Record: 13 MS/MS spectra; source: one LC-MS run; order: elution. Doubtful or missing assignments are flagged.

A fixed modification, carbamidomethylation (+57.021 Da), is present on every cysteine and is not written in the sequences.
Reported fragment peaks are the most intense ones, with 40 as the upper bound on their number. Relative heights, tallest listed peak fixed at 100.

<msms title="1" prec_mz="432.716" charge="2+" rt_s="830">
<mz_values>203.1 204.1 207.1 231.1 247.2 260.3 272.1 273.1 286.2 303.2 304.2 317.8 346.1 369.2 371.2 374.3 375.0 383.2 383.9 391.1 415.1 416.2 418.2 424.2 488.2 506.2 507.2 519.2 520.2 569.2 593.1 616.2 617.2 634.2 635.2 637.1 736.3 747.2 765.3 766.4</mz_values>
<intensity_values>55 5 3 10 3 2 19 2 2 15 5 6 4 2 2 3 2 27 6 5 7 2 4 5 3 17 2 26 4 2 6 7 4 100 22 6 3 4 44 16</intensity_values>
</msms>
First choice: VMDTDRK (99%)
Backbone bonds with an ion: 5 of 6; Protein match: Sporulation protein YdcC (ydcC, P96619); Protein positions: 179-185
What each peak is:
- 303.2: y2 +RK
- 418.2: y3 +D
- 519.2: y4 +T
- 634.2: y5 +D
- 765.3: y6 +M
- 383.2: y6 2+
- 231.1: b2 +VM
- 346.1: b3 +D
- 286.2: y2-NH3
- 616.2: y5-H2O
- 747.2: y6-H2O
- 203.1: a2
- 520.2: y4 M+1
- 635.2: y5 M+1
- 766.4: y6 M+1

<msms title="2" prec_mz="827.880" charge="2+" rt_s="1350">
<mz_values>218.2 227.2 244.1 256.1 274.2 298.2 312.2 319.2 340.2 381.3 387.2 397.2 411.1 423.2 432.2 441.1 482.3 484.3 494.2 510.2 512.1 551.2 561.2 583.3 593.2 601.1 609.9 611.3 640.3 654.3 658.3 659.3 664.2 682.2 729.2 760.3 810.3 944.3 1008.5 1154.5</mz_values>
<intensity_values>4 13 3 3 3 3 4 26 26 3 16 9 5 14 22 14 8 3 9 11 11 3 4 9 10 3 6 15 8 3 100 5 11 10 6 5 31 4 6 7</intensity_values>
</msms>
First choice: ADSYPITM(ox)SGGQQQR (90%)
Backbone bonds with an ion: 5 of 14; Protein match: Probable amino-acid import ATP-binding protein YxeO (yxeO, P54954); Protein positions: 133-147
What each peak is:
- 760.3: y7
- 1008.5: y9 +TM(ox)
- 561.2: y10 2+ +I
- 609.9: y11 2+ +P
- 274.2: b3 +ADS
- 256.1: b3-H2O

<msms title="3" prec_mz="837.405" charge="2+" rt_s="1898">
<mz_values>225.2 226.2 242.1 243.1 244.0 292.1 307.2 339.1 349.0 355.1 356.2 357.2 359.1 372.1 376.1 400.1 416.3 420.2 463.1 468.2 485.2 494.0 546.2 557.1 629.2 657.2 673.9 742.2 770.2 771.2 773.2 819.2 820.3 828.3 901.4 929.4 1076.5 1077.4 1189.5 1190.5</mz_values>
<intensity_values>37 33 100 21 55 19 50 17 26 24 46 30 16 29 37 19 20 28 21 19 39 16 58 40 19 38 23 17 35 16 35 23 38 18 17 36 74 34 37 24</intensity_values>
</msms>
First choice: IQNEIFENEHICK (99%)
Backbone bonds with an ion: 8 of 12; Protein match: Uncharacterized protein YydD (yydD, Q45598); Protein positions: 260-272
What each peak is:
- 307.2: y2 +CK
- 420.2: y3 +I
- 557.1: y4 +H
- 929.4: y7 +ENE
- 1076.5: y8 +F
- 1189.5: y9 +I
- 242.1: b2 +IQ
- 356.2: b3 +N
- 485.2: b4 +E
- 225.2: b2-NH3
- 339.1: b3-NH3
- 468.2: b4-NH3
- 828.3: precursor-H2O 2+
- 1077.4: y8 M+1
- 1190.5: y9 M+1

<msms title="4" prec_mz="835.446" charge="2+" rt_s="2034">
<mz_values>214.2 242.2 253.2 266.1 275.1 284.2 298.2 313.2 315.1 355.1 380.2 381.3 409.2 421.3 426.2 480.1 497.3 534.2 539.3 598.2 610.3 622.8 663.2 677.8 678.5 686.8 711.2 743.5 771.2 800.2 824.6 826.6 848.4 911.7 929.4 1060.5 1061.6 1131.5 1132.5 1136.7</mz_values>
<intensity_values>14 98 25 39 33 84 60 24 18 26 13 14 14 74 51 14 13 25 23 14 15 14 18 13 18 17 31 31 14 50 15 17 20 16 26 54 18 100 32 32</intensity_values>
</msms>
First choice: ALLQLAMEHEIHHK (99%)
Backbone bonds with an ion: 10 of 13; Protein match: Uncharacterized protein YjoA (yjoA, O34334); Protein positions: 119-132
What each peak is:
- 284.2: y2 +HK
- 421.3: y3 +H
- 534.2: y4 +I
- 663.2: y5 +E
- 929.4: y7 +EH
- 1060.5: y8 +M
- 1131.5: y9 +A
- 622.8: y10 2+ +L
- 686.8: y11 2+ +Q
- 743.5: y12 2+ +L
- 298.2: b3 +ALL
- 426.2: b4 +Q
- 539.3: b5 +L
- 610.3: b6 +A
- 266.1: y2-H2O
- 677.8: y11-H2O 2+
- 409.2: b4-NH3
- 800.2: y6 or y13 2+
- 826.6: precursor-H2O 2+
- 1061.6: y8 M+1
- 1132.5: y9 M+1

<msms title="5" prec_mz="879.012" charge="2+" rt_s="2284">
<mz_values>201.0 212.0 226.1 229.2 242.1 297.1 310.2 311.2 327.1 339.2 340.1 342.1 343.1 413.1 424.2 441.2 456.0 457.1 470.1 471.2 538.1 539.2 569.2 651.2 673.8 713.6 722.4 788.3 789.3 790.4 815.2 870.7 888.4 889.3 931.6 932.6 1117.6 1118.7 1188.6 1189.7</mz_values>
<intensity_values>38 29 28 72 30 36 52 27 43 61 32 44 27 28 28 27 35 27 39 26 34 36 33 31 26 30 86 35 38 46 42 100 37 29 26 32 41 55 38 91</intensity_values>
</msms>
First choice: KPMLVAADIYRPAAIK (90%)
Backbone bonds with an ion: 6 of 15; Protein match: Signal recognition particle protein (ffh, P37105); Protein positions: 132-147
What each peak is:
- 931.6: y8
- 1117.6: y10 +AD
- 1188.6: y11 +A
- 815.2: y15 2+
- 226.1: b2 +KP
- 470.1: b4 +ML
- 569.2: b5 +V
- 242.1: y2-H2O
- 339.2: b3-H2O

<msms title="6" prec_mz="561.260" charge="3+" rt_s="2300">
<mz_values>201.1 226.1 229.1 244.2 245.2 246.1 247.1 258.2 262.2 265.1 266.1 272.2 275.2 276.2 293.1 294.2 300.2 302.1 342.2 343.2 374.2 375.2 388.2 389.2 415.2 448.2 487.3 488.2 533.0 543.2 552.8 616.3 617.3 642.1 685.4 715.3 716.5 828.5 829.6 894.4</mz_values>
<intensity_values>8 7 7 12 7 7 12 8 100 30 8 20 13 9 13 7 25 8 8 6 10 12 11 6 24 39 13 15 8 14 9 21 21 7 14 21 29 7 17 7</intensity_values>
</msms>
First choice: HDAVDFYQM(ox)AIEAR (90%)
Backbone bonds with an ion: 4 of 13; Protein match: Rap phosphatase (rapP, R9RWQ9); Protein positions: 361-374
What each peak is:
- 375.2: y3 +EAR
- 488.2: y4 +I
- 715.3: y12 2+
- 685.4: b6
- 229.1: y2-NH3

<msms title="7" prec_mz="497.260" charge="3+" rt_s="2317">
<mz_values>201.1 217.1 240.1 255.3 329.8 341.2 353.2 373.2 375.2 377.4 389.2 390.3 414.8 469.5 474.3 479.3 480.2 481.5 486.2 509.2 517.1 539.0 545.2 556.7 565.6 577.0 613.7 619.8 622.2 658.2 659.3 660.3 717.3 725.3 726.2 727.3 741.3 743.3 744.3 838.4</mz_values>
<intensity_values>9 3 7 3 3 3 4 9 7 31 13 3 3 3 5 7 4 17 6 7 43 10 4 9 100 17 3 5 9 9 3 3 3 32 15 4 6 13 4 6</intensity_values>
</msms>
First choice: DLGKPDFGDAVSIR (90%)
Backbone bonds with an ion: 6 of 13; Protein match: Putative hydro-lyase YcsI (ycsI, P42966); Protein positions: 197-210
What each peak is:
- 375.2: y3 +SIR
- 474.3: y4 +V
- 545.2: y5 +A
- 717.3: y7 +GD
- 539.0: y10 2+ +PDF
- 658.2: b13 2+
- 201.1: a2
- 481.5: y9-H2O 2+ or y9-NH3 2+

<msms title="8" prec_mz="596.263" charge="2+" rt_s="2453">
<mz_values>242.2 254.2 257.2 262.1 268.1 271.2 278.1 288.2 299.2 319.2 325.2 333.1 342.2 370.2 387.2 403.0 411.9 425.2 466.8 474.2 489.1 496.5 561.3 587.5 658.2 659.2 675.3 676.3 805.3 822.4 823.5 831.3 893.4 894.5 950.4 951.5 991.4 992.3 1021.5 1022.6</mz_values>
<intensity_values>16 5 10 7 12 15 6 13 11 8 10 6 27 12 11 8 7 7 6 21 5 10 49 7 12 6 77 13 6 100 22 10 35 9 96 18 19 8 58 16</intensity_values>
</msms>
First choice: SICGDSFFMK (90%)
Backbone bonds with an ion: 4 of 9; Protein match: Phosphoserine phosphatase RsbX (rsbX, P17906); Protein positions: 23-32
What each peak is:
- 278.1: y2 +MK
- 425.2: y3 +F
- 831.3: y7
- 991.4: y8 +C
- 496.5: y8 2+
- 333.1: a3
- 587.5: precursor-H2O 2+
- 992.3: y8 M+1

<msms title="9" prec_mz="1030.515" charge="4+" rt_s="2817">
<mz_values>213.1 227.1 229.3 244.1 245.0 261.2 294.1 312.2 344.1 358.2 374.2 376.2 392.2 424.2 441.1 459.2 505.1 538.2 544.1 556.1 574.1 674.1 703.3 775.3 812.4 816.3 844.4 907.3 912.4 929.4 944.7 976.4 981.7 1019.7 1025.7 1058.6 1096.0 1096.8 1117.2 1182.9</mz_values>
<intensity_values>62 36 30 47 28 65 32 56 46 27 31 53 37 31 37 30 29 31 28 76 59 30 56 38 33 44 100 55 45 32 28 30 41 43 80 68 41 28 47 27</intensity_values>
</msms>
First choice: ETVEDFLLVDQNGEPAESGHSLKPSAETLLHTHLYNK (90%)
Backbone bonds with an ion: 10 of 36; Protein match: Methylthioribulose-1-phosphate dehydratase (mtnB, O31668); Protein positions: 54-90
What each peak is:
- 261.2: y2 +NK
- 424.2: y3 +Y
- 674.1: y5 +HL
- 775.3: y6 +T
- 912.4: y7 +H
- 976.4: y17 2+
- 1117.2: y20 2+ +SGH
- 1096.0: y30 3+
- 1182.9: y32 3+ +FL
- 459.2: b4
- 574.1: b5 +D
- 441.1: b4-H2O
- 703.3: b6-H2O
- 816.3: b7-H2O
- 929.4: b8-H2O

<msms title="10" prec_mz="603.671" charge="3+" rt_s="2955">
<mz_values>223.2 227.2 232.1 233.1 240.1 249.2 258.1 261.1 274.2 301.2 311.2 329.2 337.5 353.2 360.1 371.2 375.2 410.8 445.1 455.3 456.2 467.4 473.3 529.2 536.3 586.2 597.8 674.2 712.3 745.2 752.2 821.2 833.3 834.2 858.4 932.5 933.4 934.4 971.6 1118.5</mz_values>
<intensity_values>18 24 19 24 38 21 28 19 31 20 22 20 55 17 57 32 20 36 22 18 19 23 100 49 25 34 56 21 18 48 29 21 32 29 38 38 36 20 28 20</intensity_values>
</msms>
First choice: QQAILHFLISEPEGVK (90%)
Backbone bonds with an ion: 5 of 15; Protein match: Replication restart protein PriA (priA, P94461); Protein positions: 202-217
What each peak is:
- 529.2: y5
- 745.2: y7 +SE
- 858.4: y8 +I
- 971.6: y9 +L
- 1118.5: y10 +F
- 311.2: b3-NH3
- 536.3: b5-H2O
- 674.2: b6-NH3
- 821.2: b7-NH3
- 467.4: b8-H2O 2+
- 597.8: precursor-H2O 3+

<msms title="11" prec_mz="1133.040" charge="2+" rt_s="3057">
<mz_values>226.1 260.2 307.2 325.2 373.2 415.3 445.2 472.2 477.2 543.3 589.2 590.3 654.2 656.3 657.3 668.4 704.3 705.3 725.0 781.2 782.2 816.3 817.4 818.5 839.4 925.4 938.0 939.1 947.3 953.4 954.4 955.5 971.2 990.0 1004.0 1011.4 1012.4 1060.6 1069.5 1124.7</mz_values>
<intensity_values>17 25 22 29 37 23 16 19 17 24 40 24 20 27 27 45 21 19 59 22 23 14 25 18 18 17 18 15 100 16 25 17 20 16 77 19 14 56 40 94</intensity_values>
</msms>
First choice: (pyro)-QDLHTFTVLSQSTFTNEDAK (60%)
What each peak is:
- 477.2: b4
- 725.0: b6 +TF
- 445.2: y4-NH3
- 925.4: y8 or b8

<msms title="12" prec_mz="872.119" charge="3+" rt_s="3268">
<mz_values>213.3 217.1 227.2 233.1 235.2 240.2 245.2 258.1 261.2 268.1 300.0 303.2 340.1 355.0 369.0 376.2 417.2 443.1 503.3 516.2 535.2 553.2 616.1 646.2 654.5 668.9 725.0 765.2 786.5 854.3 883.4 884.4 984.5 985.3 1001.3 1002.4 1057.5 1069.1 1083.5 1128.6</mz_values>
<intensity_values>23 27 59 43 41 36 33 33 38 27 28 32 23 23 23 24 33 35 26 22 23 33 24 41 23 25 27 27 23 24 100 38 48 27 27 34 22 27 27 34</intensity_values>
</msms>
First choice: LFEKQPDTEQEWVTPGLLGDLAK (90%)
Backbone bonds with an ion: 7 of 22; Protein match: Disulfide bond formation protein D (bdbD, O32218); Protein positions: 132-154
What each peak is:
- 503.3: y5
- 786.5: y8 +GLL
- 883.4: y9 +P
- 984.5: y10 +T
- 1083.5: y11 +V
- 261.2: b2 +LF
- 646.2: b5 +EKQ
- 233.1: a2
- 884.4: y9 M+1
- 985.3: y10 M+1

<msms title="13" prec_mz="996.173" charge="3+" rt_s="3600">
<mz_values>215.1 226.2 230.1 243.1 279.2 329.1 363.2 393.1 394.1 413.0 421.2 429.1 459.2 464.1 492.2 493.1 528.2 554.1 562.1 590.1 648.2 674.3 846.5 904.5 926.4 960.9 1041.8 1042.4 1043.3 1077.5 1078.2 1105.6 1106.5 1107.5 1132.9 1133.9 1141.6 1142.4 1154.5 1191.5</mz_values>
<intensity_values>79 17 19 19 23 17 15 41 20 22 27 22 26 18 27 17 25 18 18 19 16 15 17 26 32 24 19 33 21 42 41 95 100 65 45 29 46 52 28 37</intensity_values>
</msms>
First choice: TIYDNVQAYLDTLENKPTCVQVFVR (90%)
Backbone bonds with an ion: 8 of 24; Protein match: 6-carboxy-5,6,7,8-tetrahydropterin synthase (queD, O31676); Protein positions: 104-128
What each peak is:
- 421.2: y3 +FVR
- 648.2: y5 +QV
- 1105.6: y9
- 674.3: y11 2+ +NK
- 1041.8: y17 2+
- 1077.5: y18 2+ +A
- 1141.6: y19 2+ +Q
- 215.1: b2 +TI

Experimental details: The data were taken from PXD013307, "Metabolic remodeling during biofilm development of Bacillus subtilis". This one is from Bacillus subtilis subsp. subtilis NCIB 3610 = ATCC 6051 = DSM 10. Sample details: strain: NCIB 3610; material: pellicle biofilm cells; time: 32 h. enzyme=trypsin. Fragmented by HCD. Expect fragment mass errors of up to 0.5 m/z.